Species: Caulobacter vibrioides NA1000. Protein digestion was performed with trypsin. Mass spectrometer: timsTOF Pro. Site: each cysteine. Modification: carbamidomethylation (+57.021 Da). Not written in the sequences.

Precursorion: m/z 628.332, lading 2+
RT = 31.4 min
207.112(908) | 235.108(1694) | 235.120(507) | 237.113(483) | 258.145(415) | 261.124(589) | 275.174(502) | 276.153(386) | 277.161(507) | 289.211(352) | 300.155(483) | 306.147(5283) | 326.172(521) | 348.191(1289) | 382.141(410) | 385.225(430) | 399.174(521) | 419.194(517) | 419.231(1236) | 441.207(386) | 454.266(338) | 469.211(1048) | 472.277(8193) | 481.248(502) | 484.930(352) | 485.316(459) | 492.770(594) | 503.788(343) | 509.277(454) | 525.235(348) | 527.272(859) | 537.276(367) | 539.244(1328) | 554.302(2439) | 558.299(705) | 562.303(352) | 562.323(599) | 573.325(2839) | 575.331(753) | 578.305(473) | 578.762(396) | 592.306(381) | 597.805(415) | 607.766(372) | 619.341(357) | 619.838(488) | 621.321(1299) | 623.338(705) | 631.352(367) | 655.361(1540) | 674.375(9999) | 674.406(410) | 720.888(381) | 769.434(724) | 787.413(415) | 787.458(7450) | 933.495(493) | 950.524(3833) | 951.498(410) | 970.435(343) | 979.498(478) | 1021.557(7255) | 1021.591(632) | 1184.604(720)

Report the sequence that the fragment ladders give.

Converting the precursor at m/z 628.332 (2+) to neutral mass gives 1254.649 Da.

y series, reading in from the C-terminus, initial value water plus a proton (19.018):
y2 276.153: +257.135 = maybe A + W, or E + K, or R + T; order not shown
y4 472.277: +196.124 = maybe P + V; order not shown
y5 573.325: +101.048 = T
y6 674.375: +101.050 = T
y7 787.458: +113.083 = L/I
y8 950.524: +163.066 = Y
y9 1021.557: +71.033 = A
y10 1184.604: +163.047 = Y
Beyond the last y ion, up to the whole peptide (MH+): 71.05 = A

b series | from N-terminus | start H+ (1.007):
b2 235.108: +234.101 = maybe A + Y, or F + S, or H + P; order not shown
b3 306.147: +71.039 = A
b4 469.211: +163.064 = Y

Together the steps give AYAYLTT[gap 196.124][gap 257.135], with each open stretch written as its mass. Mass does not tell L from I, so L stands for either.

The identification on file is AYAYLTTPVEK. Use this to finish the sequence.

The gap of 196.124 is PV, calculated 196.121.
The gap of 257.135 is EK, calculated 257.138.
The peptide's calculated mass is 1254.650 Da.

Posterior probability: 99%
Assigned peaks:
207.112: a2
235.108: b2
258.145: y2-H2O
276.153: y2
300.155: int(TTP)
306.147: b3
326.172: int(PVE)
348.191: int(AYL)
385.225: y7-H2O 2+
454.266: y4-H2O
469.211: b4
472.277: y4
573.325: y5
674.375: y6
769.434: y7-H2O
787.458: y7
933.495: y8-NH3
950.524: y8
1021.557: y9
1184.604: y10